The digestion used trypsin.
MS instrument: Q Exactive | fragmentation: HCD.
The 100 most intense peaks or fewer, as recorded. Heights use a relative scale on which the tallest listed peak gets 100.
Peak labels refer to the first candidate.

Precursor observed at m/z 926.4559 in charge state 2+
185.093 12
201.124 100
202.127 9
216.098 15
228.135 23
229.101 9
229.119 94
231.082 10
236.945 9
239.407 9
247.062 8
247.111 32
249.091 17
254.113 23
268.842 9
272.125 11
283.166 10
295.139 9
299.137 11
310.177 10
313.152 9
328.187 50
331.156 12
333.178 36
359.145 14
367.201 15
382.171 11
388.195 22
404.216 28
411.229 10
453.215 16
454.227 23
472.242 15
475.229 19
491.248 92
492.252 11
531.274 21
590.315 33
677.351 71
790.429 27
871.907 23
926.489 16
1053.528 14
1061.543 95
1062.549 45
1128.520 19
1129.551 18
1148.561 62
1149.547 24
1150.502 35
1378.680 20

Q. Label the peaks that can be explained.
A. int SP at 185.09; a2 at 201.12; a2 isotope at 202.13; int QS at 216.10; b2 at 229.12; int M(ox)T-H2O at 231.08; int VM(ox) at 247.11; int M(ox)T at 249.09; int SPS-H2O at 254.11; int SPS at 272.13; int QSP-H2O at 295.14; b3-H2O at 310.18; int QSP at 313.15; b3 at 328.19; y3 at 333.18; y4 at 404.22; int PSSLS at 472.24; b4 at 475.23; y5 at 491.25; y5 isotope at 492.25; y11++ at 531.27; y6 at 590.32; y7 at 677.35; y8 at 790.43; y11 at 1061.54; y11 isotope at 1062.55

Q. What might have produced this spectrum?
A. DIVM(ox)TQSPSSLSVSAGEK - 99%

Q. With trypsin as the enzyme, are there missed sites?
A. Zero missed sites.

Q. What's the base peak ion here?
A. m/z 201.124 is assigned as a2, that is, the first 2 residues (DI), charge 1+, minus CO.